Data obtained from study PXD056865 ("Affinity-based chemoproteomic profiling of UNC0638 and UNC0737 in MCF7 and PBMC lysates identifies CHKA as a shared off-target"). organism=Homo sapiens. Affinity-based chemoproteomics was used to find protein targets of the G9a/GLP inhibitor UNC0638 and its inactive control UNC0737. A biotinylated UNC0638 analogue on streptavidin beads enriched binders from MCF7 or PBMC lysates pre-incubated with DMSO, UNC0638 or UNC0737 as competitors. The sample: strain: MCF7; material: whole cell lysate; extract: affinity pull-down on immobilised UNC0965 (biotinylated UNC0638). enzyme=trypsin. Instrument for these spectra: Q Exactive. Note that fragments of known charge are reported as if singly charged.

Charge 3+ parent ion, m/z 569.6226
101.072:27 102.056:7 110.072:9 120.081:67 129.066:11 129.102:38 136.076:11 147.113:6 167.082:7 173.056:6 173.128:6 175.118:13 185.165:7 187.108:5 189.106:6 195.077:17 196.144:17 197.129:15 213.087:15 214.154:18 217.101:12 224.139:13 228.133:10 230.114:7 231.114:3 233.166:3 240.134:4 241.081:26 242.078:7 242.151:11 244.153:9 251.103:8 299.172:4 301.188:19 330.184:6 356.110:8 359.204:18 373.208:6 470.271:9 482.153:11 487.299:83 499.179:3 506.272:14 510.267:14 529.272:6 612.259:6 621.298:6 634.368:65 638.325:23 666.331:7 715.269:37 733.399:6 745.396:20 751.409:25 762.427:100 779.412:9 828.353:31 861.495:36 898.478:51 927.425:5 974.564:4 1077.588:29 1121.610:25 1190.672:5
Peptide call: QEDGSLCLVQFPSRK 99%
Mods: none; Precursor error: +0.1 ppm; Cleavages seen: 7 of 14; Protein's organism: Homo sapiens; Order not fixed by the main ion series: Q1-S5, C7-L8, P12-R14
Fragment annotation: {"147.113": "y1", "487.299": "y4", "244.153": "y4²⁺", "634.368": "y5", "762.427": "y6", "861.495": "y7", "1077.588": "y9", "1190.672": "y10", "129.102": "y1-H2O", "470.271": "y4-NH3", "745.396": "y6-NH3", "373.208": "y6-NH3²⁺", "241.081": "b2-NH3", "356.110": "b3-NH3", "499.179": "b5-H2O", "612.259": "b6-H2O", "715.269": "b7-H2O", "828.353": "b8-H2O", "927.425": "b9-H2O", "101.072": "a1", "230.114": "a2", "173.056": "int. DG", "189.106": "int. LC-CO", "217.101": "int. LC", "228.133": "int. VQ", "330.184": "int. LCL", "102.056": "imm. E", "120.081": "imm. F"}